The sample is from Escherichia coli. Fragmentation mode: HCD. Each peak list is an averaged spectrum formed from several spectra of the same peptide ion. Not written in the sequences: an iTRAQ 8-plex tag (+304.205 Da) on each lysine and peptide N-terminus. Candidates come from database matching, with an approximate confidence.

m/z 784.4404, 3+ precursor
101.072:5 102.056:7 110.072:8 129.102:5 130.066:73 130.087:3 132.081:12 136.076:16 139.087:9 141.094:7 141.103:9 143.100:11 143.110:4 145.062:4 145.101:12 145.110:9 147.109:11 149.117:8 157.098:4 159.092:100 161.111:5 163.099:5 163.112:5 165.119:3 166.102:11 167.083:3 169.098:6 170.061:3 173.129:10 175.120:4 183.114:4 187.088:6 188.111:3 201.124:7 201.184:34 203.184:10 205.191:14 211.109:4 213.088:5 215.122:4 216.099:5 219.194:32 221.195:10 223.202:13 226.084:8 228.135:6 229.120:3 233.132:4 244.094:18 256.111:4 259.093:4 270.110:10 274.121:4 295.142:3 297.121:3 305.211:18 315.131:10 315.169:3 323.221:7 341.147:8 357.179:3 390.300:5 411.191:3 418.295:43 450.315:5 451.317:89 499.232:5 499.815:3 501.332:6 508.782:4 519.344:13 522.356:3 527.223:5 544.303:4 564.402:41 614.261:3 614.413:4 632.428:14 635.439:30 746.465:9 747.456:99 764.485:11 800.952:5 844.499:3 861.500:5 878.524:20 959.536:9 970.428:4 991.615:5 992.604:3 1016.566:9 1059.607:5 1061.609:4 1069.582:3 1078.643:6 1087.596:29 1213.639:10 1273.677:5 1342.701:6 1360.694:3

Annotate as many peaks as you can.
451.317: y1 | 564.402: y2 | 635.439: y3 | 764.485: y4 | 878.524: y5 | 991.615: y6 | 1078.643: y7 | 418.295: b1 | 519.344: b2 | 632.428: b3 | 747.456: b4 | 844.499: b5 | 959.536: b6 | 1016.566: b7 | 1087.596: b8 | 1273.677: b9 | 1360.694: b10 | 746.465: y4-H2O | 861.500: y5-NH3 | 1061.609: y7-NH3 | 501.332: b2-H2O | 614.413: b3-H2O | 1069.582: b8-H2O | 1342.701: b10-H2O | 390.300: a1 | 1059.607: a8 | 173.129: int. SL-CO | 183.114: int. SL-H2O | 201.124: int. SL | 213.088: int. DP | 216.099: int. NE-CO | 226.084: int. NE-H2O | 228.135: int. LN | 229.120: int. LD | 244.094: int. NE | 256.111: int. WS-H2O | 270.110: int. PN[Deamidated]G | 274.121: int. WS | 297.121: int. NEA-H2O | 315.131: int. NEA | 315.169: int. SLN | 341.147: int. PN[Deamidated]GA | 357.179: int. LNE | 527.223: int. PN[Deamidated]GAW | 614.261: int. PN[Deamidated]GAWS | 102.056: immonium E | 159.092: immonium W | 305.211: whole tag | 992.604: y6 M+1

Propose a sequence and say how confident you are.
ITLDPN[Deamidated]GAWSLNEAIK (99%)